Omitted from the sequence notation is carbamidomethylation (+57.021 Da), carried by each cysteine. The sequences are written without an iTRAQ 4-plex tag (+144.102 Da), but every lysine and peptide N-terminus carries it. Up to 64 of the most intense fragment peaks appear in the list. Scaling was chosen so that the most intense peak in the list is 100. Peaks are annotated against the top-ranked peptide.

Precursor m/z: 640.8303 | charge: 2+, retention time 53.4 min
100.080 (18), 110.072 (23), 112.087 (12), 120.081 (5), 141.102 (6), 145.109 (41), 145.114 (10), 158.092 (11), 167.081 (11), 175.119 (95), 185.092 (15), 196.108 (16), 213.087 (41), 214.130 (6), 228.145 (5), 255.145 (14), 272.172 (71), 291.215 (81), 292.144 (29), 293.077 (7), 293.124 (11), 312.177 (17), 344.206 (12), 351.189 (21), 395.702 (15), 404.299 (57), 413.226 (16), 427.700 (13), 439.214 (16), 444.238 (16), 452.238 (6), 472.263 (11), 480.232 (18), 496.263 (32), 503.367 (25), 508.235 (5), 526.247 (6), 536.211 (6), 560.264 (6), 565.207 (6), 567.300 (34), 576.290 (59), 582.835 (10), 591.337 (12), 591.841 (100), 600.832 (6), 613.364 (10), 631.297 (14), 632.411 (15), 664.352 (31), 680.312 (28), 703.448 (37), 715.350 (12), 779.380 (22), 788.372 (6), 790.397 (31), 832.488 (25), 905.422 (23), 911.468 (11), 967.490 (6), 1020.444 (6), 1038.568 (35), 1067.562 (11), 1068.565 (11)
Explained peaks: [(110.072, "imm H"), (145.109, "whole tag"), (291.215, "y1"), (351.189, "b2-H3PO4"), (404.299, "y2"), (480.232, "b3-H3PO4"), (503.367, "y3"), (591.841, "precursor-H3PO4²⁺"), (632.411, "y4"), (680.312, "b5-H3PO4"), (703.448, "y5"), (779.380, "b6-H3PO4"), (832.488, "y6")]
Match: S(+79.97)HEAEVLK
Probability: 0.99
Competing matches: nothing close
PTMs: phosphorylation on S1; Chemical formula: C47[13C]6H90N13[15N]2O19P; Intensity explained: 36%; Source protein: Stathmin (Stmn1, P54227); Residues: 63-70; Taxon: Mus musculus; Observed mass: 1279.646 Da

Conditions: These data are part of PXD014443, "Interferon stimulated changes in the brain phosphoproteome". The material is from Mus musculus. Conditions of this sample: material: primary astrocytes; extract: singly phosphorylated peptides; fraction: 2. The proteins underwent trypsin digestion. Instrument of acquisition: Q Exactive.